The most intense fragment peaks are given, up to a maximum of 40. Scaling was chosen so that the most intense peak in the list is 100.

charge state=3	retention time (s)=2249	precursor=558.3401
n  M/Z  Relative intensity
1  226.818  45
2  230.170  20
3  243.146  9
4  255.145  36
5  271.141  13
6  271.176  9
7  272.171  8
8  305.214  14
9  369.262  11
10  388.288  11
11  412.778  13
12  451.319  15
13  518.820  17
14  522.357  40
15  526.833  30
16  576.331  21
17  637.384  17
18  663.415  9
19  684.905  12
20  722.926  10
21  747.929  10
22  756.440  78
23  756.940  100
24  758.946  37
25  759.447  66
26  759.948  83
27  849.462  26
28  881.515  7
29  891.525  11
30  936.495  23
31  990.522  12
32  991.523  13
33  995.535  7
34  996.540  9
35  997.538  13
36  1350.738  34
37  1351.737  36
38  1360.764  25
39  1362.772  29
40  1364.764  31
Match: (tmtpro)-K(tmtpro)SPDDAK(tmtpro)
Posterior probability: 99%
Could also be: none
PTMs: a TMTpro tag on the N-terminus, a TMTpro tag on K1 and a TMTpro tag on K7
Calculated monoisotopic mass: 1671.9977 Da
Share of listed intensity explained: 20%
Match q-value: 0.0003
Taxon: Bdellovibrio bacteriovorus
Precursor neutral mass: 1671.998 Da
Assignments: 451.319 -> y1, 522.357 -> y2, 637.384 -> y3, 849.462 -> y5, 936.495 -> y6, 369.262 -> b1^2, 412.778 -> b2^2, 518.820 -> b4^2, 576.331 -> b5^2, 305.214 -> cleaved tag

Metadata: The sample was obtained from Bdellovibrio bacteriovorus HD100. Sample details: strain: HD100 and K-12 MG1655; material: cell pellet; genotype: wild type; medium: Ca/HEPES buffer. The proteins underwent trypsin digestion. For these measurements the instrument was Orbitrap Fusion Lumos.